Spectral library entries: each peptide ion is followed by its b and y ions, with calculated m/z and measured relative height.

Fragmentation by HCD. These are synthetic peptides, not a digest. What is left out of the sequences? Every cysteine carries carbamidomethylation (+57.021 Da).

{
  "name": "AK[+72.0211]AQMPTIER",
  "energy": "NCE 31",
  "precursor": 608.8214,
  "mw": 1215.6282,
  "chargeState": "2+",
  "mass": [175.119, 272.160, 304.162, 308.177, 343.198, 417.246, 437.726, 457.244, 471.256, 473.245, 518.293, 573.303, 602.297, 615.346, 699.349, 746.387, 874.445, 945.482, 1145.598],
  "I": [20, 73, 5, 2, 28, 6, 1, 1, 6, 1, 3, 5, 3, 58, 1, 30, 34, 100, 1],
  "label": ["y1", "b2", "y2", "y5^2", "b3", "y3", "y7^2", "b8^2", "b4", "y8^2", "y4", "y9^2", "b5", "y5", "b6", "y6", "y7", "y8", "y9"]
}

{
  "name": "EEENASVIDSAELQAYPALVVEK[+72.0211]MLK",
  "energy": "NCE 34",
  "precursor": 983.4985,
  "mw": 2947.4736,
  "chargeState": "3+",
  "mass": [147.113, 259.092, 260.197, 391.237, 502.178, 573.215, 591.353, 600.357, 720.396, 759.316, 819.464, 872.400, 918.533, 1031.617, 1102.654, 1199.707, 1279.629, 1362.770, 1433.807],
  "I": [17, 17, 11, 11, 7, 12, 22, 10, 21, 16, 21, 6, 22, 10, 13, 100, 9, 18, 11],
  "label": ["y1", "b2", "y2", "y3", "b4", "b5", "y4", "y10^2", "y5", "b7", "y6", "b8", "y7", "y8", "y9", "y10", "b23^2", "y11", "y12"]
}

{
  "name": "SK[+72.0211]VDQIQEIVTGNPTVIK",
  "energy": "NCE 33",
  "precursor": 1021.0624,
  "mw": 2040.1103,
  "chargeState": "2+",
  "mass": [147.113, 260.197, 288.155, 359.265, 387.224, 460.313, 502.251, 557.293, 557.366, 630.309, 671.409, 728.430, 743.393, 829.478, 871.452, 928.546, 1000.495, 1041.630, 1113.579, 1170.673, 1212.647, 1298.731, 1411.816, 1539.874, 1654.901, 1753.969],
  "I": [7, 12, 100, 7, 42, 3, 12, 1, 53, 16, 9, 26, 16, 41, 3, 39, 7, 26, 3, 25, 2, 44, 20, 4, 14, 5],
  "label": ["y1", "y2", "b2", "y3", "b3", "y4", "b4", "b9^2", "y5", "b5", "y6", "y7", "b6", "y8", "b7", "y9", "b8", "y10", "b9", "y11", "b10", "y12", "y13", "y14", "y15", "y16"]
}

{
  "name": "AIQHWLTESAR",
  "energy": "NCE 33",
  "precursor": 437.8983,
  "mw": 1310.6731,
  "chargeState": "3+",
  "mass": [175.119, 185.128, 246.156, 282.143, 313.187, 333.188, 450.246, 462.231, 500.254, 563.278, 564.283, 636.325, 676.362, 749.409, 862.442, 999.501],
  "I": [49, 14, 13, 2, 2, 55, 11, 70, 11, 100, 22, 13, 58, 4, 89, 8],
  "label": ["y1", "b2", "y2", "y5^2", "b3", "y3", "b4", "y4", "y8^2", "y5", "y9^2", "b5", "y6", "b6", "y7", "y8"]
}

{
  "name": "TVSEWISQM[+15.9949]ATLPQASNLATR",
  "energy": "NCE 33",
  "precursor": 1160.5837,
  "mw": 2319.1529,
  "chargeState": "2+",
  "mass": [175.119, 201.123, 288.155, 417.198],
  "I": [100, 34, 27, 32],
  "label": ["y1", "b2", "b3", "b4"]
}

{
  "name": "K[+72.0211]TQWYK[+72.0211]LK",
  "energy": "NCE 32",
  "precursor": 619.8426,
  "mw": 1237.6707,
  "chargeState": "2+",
  "mass": [147.113, 260.197, 302.171, 430.230, 460.313, 469.261, 616.309, 623.376, 809.456, 937.514, 979.488, 1038.562, 1092.572],
  "I": [100, 29, 80, 33, 75, 9, 11, 52, 80, 76, 3, 75, 2],
  "label": ["y1", "y2", "b2", "b3", "y3", "y6^2", "b4", "y4", "y5", "y6", "b6", "y7", "b7"]
}

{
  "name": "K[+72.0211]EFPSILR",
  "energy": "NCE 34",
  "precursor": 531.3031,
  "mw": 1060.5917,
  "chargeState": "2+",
  "mass": [175.119, 288.203, 293.190, 330.166, 331.163, 477.234, 488.319, 585.372, 732.440, 861.483],
  "I": [33, 7, 9, 39, 5, 22, 11, 100, 96, 41],
  "label": ["y1", "y2", "y5^2", "b2", "b5^2", "b3", "y4", "y5", "y6", "y7"]
}